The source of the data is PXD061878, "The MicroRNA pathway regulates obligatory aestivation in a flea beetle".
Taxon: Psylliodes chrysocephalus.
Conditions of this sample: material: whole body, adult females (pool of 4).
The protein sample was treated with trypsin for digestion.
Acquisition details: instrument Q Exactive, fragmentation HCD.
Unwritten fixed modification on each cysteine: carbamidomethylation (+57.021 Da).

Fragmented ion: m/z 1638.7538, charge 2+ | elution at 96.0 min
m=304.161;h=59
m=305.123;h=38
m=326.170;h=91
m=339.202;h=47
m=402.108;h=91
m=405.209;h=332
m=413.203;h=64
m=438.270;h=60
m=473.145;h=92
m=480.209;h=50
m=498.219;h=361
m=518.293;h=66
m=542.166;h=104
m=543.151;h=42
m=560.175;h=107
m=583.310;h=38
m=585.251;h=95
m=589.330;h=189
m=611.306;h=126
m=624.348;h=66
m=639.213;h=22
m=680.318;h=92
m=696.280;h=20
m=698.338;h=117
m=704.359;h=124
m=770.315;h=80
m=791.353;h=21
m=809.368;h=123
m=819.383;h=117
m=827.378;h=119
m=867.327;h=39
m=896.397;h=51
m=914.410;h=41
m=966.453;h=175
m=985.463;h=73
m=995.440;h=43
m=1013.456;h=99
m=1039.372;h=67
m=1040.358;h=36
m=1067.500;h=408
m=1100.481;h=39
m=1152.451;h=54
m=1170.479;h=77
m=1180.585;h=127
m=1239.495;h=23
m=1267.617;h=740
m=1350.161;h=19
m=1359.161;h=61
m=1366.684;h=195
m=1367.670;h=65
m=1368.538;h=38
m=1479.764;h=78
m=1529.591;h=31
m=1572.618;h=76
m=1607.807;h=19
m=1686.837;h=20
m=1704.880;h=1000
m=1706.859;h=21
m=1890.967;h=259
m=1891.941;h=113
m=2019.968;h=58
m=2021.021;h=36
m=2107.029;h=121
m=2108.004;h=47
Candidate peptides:
1) CSN[Ammonia-loss]GASPLDGDLSEWPQLVSLTFDDAITER (confidence 70%)
Observed mass: 3275.493 Da
Peak annotations: y2 at 304.16, internal PLD at 326.17, internal PQL at 339.20, b4 at 402.11, y3 at 405.21, internal SPLD at 413.20, internal PQLV at 438.27, b5 at 473.15, internal PLDGD at 498.22, y4 at 518.29, b6-H2O at 542.17, b6-NH3 at 543.15, b6 at 560.18, y5 at 589.33, internal PLDGDL at 611.31, b7-H2O at 639.21, y6 at 704.36, b8 at 770.32, y7 at 819.38, b9-H2O at 867.33, y8 at 966.45, b11-H2O at 1039.37, b11-NH3 at 1040.36, y9 at 1067.50, b12 at 1170.48, y10 at 1180.59, b13-H2O at 1239.50, y11 at 1267.62, y24-H2O 2+ at 1350.16, y24 2+ at 1359.16, y12 at 1366.68, b14-H2O at 1368.54, y13 at 1479.76, b15 at 1572.62, y15 at 1704.88, y16 at 1890.97, y18 at 2107.03